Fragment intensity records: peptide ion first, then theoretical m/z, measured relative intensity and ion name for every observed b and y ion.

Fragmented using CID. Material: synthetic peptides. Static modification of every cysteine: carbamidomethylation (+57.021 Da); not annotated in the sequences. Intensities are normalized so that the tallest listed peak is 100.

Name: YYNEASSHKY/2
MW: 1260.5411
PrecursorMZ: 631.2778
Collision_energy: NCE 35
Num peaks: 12
310.176 3 y2
327.134 3 b2
468.215 19 y8++
476.693 5 b8++
534.267 2 y4
540.741 100 b9++
549.746 12 y9++
621.299 3 y5
692.336 7 y6
821.379 3 y7
935.422 10 y8
952.380 3 b8

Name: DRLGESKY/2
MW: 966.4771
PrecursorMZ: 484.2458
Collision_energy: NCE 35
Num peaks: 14
182.081 25 y1
272.135 9 b2
292.140 2 y5++
310.176 9 y2
385.219 11 b3
393.709 14 b7++
397.208 46 y3
426.732 79 y7++
442.241 8 b4
571.283 100 b5
583.272 3 y5
658.315 76 b6
696.356 6 y6
786.410 47 b7

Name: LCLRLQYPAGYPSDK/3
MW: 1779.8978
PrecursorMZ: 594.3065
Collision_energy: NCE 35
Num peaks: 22
274.122 8 b2
392.729 10 b6++
417.703 100 y8++
446.225 7 y4
474.260 47 b7++
499.235 20 y9++
522.787 15 b8++
543.307 2 b4
558.305 17 b9++
586.816 5 b10++
609.288 3 y5
656.391 2 b5
666.309 19 y6
668.348 9 b11++
697.857 11 y12++
737.346 14 y7
754.399 66 y13++
784.450 16 b6
817.903 5 b14++
834.399 77 y8
947.513 42 b7
997.463 6 y9

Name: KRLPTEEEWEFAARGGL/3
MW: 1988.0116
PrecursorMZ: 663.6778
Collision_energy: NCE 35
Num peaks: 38
246.145 1 y3
272.664 2 y6++
285.203 3 b2
298.698 4 b5++
346.198 7 y7++
363.219 2 b6++
398.287 3 b3
402.246 17 y4
410.719 3 y8++
427.740 5 b7++
473.283 43 y5
492.261 33 b8++
495.340 8 b4
503.759 6 y9++
544.320 64 y6
568.280 4 y10++
585.301 66 b9++
596.388 4 b5
632.801 11 y11++
649.822 67 b10++
691.389 100 y7
723.357 57 b11++
725.430 11 b6
747.847 1 y13++
758.875 46 b12++
794.394 28 b13++
796.373 6 y14++
820.431 52 y8
852.915 3 y15++
854.473 10 b7
872.444 23 b14++
900.955 7 b15++
930.966 15 y16++
983.516 19 b8
1006.510 14 y9
1135.553 3 y10
1169.595 2 b9
1298.638 2 b10

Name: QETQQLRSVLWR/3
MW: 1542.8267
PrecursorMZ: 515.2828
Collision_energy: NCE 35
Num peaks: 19
175.119 5 y1
237.645 3 y3++
258.108 4 b2
359.156 3 b3
361.198 12 y2
408.746 47 y6++
442.733 3 b7++
465.288 46 y7++
474.282 70 y3
486.249 5 b8++
487.215 9 b4
529.317 41 y8++
535.783 1 b9++
573.351 7 y4
593.346 21 y9++
643.870 100 y10++
660.383 22 y5
685.365 5 b11++
708.391 8 y11++

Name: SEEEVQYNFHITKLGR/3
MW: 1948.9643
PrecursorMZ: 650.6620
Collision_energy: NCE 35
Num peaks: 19
217.082 8 b2
345.224 1 y3
346.124 5 b3
412.759 2 y7++
473.319 1 y4
475.167 6 b4
486.293 3 y8++
543.314 11 y9++
574.367 9 y5
624.846 31 y10++
632.267 9 b10++
688.810 53 b11++
702.294 2 b6
738.410 42 y12++
739.333 8 b12++
802.931 35 y13++
859.923 6 b14++
865.357 1 b7
867.452 100 y14++

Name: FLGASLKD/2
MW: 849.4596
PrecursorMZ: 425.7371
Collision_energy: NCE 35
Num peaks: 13
134.045 1 y1
261.160 33 b2
262.140 6 y2
318.181 3 b3
359.218 6 b7++
375.224 2 y3
389.218 4 b4
462.256 7 y4
533.293 3 y5
589.334 4 b6
590.314 100 y6
703.398 3 y7
717.429 5 b7

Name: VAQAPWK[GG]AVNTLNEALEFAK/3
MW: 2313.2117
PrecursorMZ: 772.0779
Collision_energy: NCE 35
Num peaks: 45
299.171 13 b3
339.695 2 y6++
365.218 10 y3
370.208 23 b4
448.243 4 b7++
461.237 2 y8++
467.261 3 b5
483.761 4 b8++
494.261 18 y4
517.779 3 y9++
533.296 6 b9++
568.303 5 y10++
590.317 6 b10++
607.345 13 y5
625.325 15 y11++
640.841 15 b11++
653.341 8 b6
674.859 9 y12++
678.382 19 y6
697.383 24 b12++
710.378 10 y13++
754.404 42 b13++
807.425 14 y7
818.926 9 b14++
831.446 4 y14++
854.444 9 b15++
895.478 12 b7
910.986 7 b16++
921.468 54 y8
924.486 18 y15++
966.516 10 b8
973.013 100 y16++
975.508 10 b17++
1008.531 40 y17++
1034.552 13 y9
1049.042 3 b18++
1065.584 11 b9
1072.560 22 y18++
1084.560 15 b19++
1108.079 8 y19++
1135.599 6 y10
1179.627 2 b10
1249.642 8 y11
1280.675 1 b11
1393.759 2 b12

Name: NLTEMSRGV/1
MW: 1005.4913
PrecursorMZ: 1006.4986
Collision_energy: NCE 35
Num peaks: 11
331.209 2 y3
418.241 3 y4
458.225 3 b4
549.281 55 y5
589.265 8 b5
676.297 8 b6
678.324 7 y6
779.372 8 y7
832.398 100 b7
889.420 20 b8
892.456 13 y8

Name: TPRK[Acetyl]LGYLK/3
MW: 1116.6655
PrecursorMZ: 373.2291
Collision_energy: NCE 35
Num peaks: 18
147.113 13 y1
199.108 7 b2
240.644 1 y4++
260.197 8 y2
263.161 3 b4++
297.186 3 y5++
319.703 4 b5++
348.214 4 b6++
355.209 6 b3
382.239 1 y6++
423.260 2 y3
429.745 2 b7++
460.290 100 y7++
480.282 12 y4
486.287 5 b8++
508.816 22 y8++
525.314 2 b4
593.366 1 y5

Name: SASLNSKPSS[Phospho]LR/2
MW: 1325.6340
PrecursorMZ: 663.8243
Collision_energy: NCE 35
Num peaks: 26
246.108 6 b3
288.203 56 y2
359.193 6 b4
384.194 2 y6++
393.211 1 b8++
427.710 4 y7++
455.201 10 y3
473.235 9 b5
484.732 7 y8++
541.274 86 y9++
542.233 27 y4
560.267 18 b6
576.768 8 b11++
584.790 38 y10++
620.308 5 y11++
639.286 100 y5
688.362 32 b7
767.381 21 y6
785.415 5 b8
854.413 21 y7
872.447 5 b9
968.456 14 y8
1039.446 2 b10
1081.540 2 y9
1152.530 9 b11
1168.572 2 y10